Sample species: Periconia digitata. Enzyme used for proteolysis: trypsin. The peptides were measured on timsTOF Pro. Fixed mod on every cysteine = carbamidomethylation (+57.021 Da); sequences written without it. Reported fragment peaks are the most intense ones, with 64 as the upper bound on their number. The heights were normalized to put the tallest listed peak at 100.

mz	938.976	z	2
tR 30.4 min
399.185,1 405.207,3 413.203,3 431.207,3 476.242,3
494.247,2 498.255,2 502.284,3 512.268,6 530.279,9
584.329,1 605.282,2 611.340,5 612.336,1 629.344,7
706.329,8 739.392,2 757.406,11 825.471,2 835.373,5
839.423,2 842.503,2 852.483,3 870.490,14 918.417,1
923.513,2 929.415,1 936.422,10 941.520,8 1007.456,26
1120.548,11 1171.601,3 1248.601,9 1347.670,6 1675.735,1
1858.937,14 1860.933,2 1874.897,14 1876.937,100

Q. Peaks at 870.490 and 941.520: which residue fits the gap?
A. The match is alanine (A): gap 71.030, residue mass 71.037.

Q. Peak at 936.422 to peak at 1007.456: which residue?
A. A difference of 71.034 is observed; it matches alanine (A), residue mass 71.037.

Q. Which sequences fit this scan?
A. LSETVVQIATETEATER, 99%

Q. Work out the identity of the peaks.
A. 405.207 is y3, 476.242 is y4, 605.282 is y5, 706.329 is y6, 835.373 is y7, 936.422 is y8, 1007.456 is y9, 1120.548 is y10, 1248.601 is y11, 1347.670 is y12, 431.207 is b4, 530.279 is b5, 629.344 is b6, 757.406 is b7, 870.490 is b8, 941.520 is b9, 1171.601 is b11, 918.417 is y8-H2O, 413.203 is b4-H2O, 512.268 is b5-H2O, 611.340 is b6-H2O, 739.392 is b7-H2O, 852.483 is b8-H2O, 923.513 is b9-H2O, 502.284 is a5, 1876.937 is p

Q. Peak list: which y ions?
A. y3, y4, y5, y6, y7, y8, y9, y10, y11 and y12.